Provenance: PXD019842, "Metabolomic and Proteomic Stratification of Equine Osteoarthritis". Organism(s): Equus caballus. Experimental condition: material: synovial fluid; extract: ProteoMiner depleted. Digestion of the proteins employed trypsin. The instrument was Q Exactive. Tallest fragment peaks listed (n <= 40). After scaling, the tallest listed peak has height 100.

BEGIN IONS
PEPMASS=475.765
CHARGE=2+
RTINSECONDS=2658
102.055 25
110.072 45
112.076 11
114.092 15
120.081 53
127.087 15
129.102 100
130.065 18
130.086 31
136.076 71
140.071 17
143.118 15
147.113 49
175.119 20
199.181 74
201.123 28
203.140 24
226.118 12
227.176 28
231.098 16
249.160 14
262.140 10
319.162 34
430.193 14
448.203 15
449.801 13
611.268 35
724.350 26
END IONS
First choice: LLIYEGN(+0.98)K - 0.99
Modifications: deamidation on N7
Chemical formula: C44H71N9O14
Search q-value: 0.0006
Observed mass: 949.515 Da
Ions assigned: 129.102 [y1-18]; 199.181 [a2]; 136.076 [Imm-Y]; 147.113 [y1]; 611.268 [y5]; 319.162 [y3]; 130.086 [y1-17]; 227.176 [b2]; 724.350 [y6]; 102.055 [Imm-E]; 448.203 [y4]; 430.193 [y4-18]; 262.140 [y2]